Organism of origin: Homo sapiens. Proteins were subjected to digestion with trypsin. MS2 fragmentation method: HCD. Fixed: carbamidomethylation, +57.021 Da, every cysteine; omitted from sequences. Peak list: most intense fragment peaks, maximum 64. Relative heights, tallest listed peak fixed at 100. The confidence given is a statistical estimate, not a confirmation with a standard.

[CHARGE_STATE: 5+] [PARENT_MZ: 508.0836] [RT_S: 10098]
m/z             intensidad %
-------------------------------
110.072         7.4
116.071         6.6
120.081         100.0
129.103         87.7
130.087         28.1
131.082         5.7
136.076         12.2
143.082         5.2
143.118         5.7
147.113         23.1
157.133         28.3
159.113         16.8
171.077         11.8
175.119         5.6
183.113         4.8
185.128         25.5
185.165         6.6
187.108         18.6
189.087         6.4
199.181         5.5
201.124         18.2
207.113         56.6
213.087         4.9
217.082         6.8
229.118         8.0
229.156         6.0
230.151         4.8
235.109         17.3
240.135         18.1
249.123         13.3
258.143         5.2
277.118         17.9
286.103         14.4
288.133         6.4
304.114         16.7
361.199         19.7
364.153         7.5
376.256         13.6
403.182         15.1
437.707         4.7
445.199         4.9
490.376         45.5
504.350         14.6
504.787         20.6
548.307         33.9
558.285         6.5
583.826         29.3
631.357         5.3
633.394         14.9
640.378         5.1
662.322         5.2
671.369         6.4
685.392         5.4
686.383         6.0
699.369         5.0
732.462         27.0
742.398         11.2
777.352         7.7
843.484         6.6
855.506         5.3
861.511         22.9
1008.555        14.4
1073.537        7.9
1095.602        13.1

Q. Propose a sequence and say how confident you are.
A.
* VSTDLGSGDKILALASFEVEKTKK, probability 0.99

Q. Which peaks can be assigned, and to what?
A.
mz,ion
120.081,immonium F
129.103,y1-H2O
130.087,y1-NH3
147.113,y1
157.133,internal-LA-CO
159.113,a2
171.077,internal-ST-H2O
185.128,internal-LA
187.108,b2
189.087,internal-ST
201.124,internal-DL-CO
207.113,internal-SF-CO
217.082,internal-TD
229.118,internal-DL
230.151,internal-KT
235.109,internal-SF
240.135,internal-EK-H2O
249.123,internal-FE-CO
258.143,internal-EK
277.118,internal-FE
286.103,internal-STD-H2O
304.114,internal-STD
364.153,internal-SFE
376.256,y3
403.182,b4
504.350,y4
504.787,y8^2+
548.307,y9^2+
583.826,y10^2+
631.357,y11-H2O^2+
633.394,y5
732.462,y6
843.484,y7-H2O
861.511,y7
1073.537,b11
1095.602,y9

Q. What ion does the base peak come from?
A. The annotation at m/z 120.081 is immonium F, which stands for the immonium ion of phenylalanine.